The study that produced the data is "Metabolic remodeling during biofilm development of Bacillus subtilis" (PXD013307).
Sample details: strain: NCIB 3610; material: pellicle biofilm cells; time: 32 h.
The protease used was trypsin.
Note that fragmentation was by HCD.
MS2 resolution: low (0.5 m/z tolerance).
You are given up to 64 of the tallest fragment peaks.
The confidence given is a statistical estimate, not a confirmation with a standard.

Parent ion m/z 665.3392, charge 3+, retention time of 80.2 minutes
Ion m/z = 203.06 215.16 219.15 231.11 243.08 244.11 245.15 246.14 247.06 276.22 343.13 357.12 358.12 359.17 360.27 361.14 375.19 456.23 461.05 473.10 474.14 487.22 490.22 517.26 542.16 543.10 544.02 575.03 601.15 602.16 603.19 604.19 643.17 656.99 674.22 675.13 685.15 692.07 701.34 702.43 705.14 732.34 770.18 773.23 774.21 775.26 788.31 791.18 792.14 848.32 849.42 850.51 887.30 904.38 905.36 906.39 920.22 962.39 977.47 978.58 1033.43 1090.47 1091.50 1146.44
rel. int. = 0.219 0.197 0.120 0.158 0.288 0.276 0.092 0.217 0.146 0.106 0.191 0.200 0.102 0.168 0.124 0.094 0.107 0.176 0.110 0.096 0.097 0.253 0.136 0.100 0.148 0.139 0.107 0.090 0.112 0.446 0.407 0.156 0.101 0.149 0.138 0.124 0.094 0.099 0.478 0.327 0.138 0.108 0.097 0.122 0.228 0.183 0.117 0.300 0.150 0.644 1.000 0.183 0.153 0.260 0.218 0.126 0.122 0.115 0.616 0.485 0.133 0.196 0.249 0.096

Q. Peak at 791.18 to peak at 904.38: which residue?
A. The residue mass of leucine or isoleucine (L/I) is 113.08, which matches the gap of 113.20.

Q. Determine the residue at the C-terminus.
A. Lysine (K).

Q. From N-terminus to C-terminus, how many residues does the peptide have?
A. The peptide is 17 residues long.

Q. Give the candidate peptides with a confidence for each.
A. VMENMDAIIEFVDQLVK (prob. 99%)

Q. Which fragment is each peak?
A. {"203.06": "a(2)", "231.11": "b(2)", "246.14": "y(2)", "359.17": "y(3)", "474.14": "b(4)", "487.22": "y(4)", "602.16": "y(5) or y(10) 2+", "701.34": "y(6)", "773.23": "b(7)-H2O", "774.21": "b(7)-NH3", "791.18": "b(7)", "792.14": "b(7) iso1", "848.32": "y(7)", "904.38": "b(8)", "977.47": "y(8)", "978.58": "y(8) iso1", "1090.47": "y(9)", "1146.44": "b(10)"}

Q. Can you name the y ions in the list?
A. y2, y3, y4, y6, y7, y8 and y9.